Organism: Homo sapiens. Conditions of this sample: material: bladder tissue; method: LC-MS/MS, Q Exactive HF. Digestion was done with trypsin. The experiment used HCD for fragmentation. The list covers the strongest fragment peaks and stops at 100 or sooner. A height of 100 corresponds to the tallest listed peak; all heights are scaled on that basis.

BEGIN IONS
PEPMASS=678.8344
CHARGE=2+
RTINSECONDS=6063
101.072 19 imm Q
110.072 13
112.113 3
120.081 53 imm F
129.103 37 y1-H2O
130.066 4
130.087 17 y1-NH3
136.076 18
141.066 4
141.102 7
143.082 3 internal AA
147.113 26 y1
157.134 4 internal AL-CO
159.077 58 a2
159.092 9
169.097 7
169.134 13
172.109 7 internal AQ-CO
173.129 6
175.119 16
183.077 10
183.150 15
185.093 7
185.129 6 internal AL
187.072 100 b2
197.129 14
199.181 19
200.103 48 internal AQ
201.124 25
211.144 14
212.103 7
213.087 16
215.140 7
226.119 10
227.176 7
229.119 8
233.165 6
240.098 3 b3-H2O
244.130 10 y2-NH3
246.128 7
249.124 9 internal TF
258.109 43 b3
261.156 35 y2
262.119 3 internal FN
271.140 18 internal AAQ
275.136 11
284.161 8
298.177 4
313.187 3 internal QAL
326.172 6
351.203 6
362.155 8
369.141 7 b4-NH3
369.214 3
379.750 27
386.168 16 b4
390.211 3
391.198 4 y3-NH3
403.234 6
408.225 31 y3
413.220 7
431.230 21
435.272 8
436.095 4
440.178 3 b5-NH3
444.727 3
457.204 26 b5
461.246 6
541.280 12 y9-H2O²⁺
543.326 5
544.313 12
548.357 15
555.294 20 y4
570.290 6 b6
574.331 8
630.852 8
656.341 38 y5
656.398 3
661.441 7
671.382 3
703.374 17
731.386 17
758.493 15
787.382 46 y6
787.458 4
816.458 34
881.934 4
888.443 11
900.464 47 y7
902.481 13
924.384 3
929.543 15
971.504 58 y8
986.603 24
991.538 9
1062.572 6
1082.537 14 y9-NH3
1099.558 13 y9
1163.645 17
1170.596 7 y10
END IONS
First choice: DAAQALMTFFNK
Est. probability: 0.99
Modified residues: none
Molecular formula: C61H93N15O18S
Calculated monoisotopic mass: 1355.6544 Da
Precursor error: -0.1 ppm
Share of listed intensity explained: 57%
Precursor neutral mass: 1355.654 Da
Order not shown by the fragments: D1-A2